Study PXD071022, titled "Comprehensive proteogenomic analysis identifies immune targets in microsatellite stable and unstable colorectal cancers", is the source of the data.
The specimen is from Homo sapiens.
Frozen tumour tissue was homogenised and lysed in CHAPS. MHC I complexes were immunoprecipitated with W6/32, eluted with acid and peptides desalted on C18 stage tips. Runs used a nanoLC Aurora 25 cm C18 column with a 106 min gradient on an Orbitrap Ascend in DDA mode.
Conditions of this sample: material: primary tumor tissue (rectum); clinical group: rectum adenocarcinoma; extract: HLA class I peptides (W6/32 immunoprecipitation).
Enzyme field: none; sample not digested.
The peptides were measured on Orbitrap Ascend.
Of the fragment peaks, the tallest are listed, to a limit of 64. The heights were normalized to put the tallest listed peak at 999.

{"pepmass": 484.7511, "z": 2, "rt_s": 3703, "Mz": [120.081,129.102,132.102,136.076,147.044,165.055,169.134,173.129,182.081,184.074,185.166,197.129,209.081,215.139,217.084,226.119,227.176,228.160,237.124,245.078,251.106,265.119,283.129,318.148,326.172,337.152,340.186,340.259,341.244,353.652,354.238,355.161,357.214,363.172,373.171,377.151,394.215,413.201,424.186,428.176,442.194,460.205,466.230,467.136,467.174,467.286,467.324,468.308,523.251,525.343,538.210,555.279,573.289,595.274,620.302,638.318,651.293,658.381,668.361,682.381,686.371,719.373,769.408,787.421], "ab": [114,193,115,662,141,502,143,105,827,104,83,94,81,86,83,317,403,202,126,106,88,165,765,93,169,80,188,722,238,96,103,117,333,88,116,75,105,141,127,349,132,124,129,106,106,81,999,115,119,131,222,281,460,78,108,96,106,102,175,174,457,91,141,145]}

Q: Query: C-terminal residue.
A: It is tyrosine (Y).

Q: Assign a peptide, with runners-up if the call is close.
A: DEKSIITY [0.99]

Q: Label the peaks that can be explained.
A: 182.081 (y1), 283.129 (y2), 136.076 (Y immonium), 573.289 (b5), 686.371 (b6), 555.279 (b5-H2O), 668.361 (b6-H2O), 265.119 (y2-H2O), 787.421 (b7), 769.408 (b7-H2O), 442.194 (b4-H2O), 460.205 (b4), 355.161 (b3-H2O), 373.171 (b3), 245.078 (b2), 394.215 (b7++), 658.381 (a6), 217.084 (a2)

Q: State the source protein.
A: Plectin (PLEC, Q15149), residues 384 to 391 (other genes whose proteins hold it: 4).

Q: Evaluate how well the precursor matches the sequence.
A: Calculation gives m/z 484.7504, hence an error of +1.5 ppm.

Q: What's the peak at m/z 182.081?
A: The peak at m/z 182.081 is y1: the last residue (Y), charge 1+.

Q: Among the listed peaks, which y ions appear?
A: y1 and y2.